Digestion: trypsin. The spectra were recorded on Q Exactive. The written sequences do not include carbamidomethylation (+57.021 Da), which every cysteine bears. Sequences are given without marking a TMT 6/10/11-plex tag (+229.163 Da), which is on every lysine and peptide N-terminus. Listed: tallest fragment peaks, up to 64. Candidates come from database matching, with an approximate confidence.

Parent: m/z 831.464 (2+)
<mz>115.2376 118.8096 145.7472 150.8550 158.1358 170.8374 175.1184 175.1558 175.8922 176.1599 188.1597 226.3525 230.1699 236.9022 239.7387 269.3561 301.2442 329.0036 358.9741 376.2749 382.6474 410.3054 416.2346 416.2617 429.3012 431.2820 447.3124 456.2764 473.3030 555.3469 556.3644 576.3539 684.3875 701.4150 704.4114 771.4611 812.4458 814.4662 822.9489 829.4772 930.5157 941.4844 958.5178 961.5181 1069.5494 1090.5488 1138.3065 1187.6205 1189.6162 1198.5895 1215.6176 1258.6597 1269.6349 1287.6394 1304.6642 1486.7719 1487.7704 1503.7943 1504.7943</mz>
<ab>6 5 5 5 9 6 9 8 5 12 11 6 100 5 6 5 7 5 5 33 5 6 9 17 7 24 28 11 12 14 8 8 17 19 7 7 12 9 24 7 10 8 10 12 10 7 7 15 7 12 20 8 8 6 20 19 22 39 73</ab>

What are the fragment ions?
376.27 (y1 +K), 447.31 (y2 +A), 576.35 (y3 +E), 704.41 (y4 +Q), 961.52 (y6 +QE), 1090.55 (y7 +E), 1189.62 (y8 +V), 473.30 (b2 +SR), 701.42 (b4 +VE), 829.48 (b5 +Q), 958.52 (b6 +E), 1215.62 (b8 +QE), 429.30 (y2-H2O), 456.28 (b2-NH3), 555.35 (b3-NH3), 684.39 (b4-NH3), 812.45 (b5-NH3), 941.48 (b6-NH3), 1069.55 (b7-NH3), 1198.59 (b8-NH3), 1269.63 (b9-NH3), 930.52 (a6), 1187.62 (a8), 822.95 (precursor-NH3 2+), 230.17 (intact tag)

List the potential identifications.
SRVEQEQEAK
Estimated confidence: 0.99

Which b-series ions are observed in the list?
b2, b4, b5, b6 and b8.

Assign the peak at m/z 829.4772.
Ion b5 is the peak at m/z 829.4772: the first 5 residues (SRVEQ), charge 1+.